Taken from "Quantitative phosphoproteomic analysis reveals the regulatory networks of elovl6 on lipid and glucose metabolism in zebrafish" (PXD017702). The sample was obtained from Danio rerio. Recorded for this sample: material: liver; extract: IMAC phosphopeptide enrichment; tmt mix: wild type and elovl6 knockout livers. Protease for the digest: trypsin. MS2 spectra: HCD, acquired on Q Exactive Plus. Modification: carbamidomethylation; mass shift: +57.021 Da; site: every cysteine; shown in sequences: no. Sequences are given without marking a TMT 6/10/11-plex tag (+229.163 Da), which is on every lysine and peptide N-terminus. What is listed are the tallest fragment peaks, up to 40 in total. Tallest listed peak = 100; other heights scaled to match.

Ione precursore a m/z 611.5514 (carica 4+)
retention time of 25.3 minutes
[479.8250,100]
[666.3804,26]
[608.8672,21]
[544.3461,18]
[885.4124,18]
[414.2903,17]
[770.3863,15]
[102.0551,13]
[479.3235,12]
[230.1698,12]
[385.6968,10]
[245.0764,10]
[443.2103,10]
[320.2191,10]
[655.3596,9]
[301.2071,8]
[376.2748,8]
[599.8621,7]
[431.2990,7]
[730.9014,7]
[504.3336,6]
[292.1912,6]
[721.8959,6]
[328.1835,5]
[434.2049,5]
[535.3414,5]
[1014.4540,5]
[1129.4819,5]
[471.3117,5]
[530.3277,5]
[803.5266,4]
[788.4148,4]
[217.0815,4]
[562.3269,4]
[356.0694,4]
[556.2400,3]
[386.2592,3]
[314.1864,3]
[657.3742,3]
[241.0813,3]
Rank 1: ALGS[+79.9663]DDDEDEEPKQK
Estimated confidence: 0.99
Calculated mass: 2442.1772 Da; Precursor error: -0.3 ppm; Bond coverage: 12 of 14; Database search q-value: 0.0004; Source protein: Protein IWS1 homolog isoform X1 (iws1, A0A8M1RRH3); Taxon: Danio rerio; Neutral mass: 2442.176 Da; Order not shown by the fragments: S4-D6
Assignments: y4^2 479.83, y7^2 666.38, y6^2 608.87, y5^2 544.35, b7-98 885.41, b2 414.29, b6-98 770.39, imm(E) 102.06, whole tag 230.17, int. DE 245.08, y4^3 320.22, b5-98 655.36, b1 301.21, y1 376.27, y6-18^2 599.86, y3^2 431.30, y8^2 730.90, y2 504.33, y8-18^2 721.90, y5-18^2 535.34, b8-98 1014.45, b9-98 1129.48, b3 471.31, y9^2 788.41, int. DE-28 217.08, y7-18^2 657.37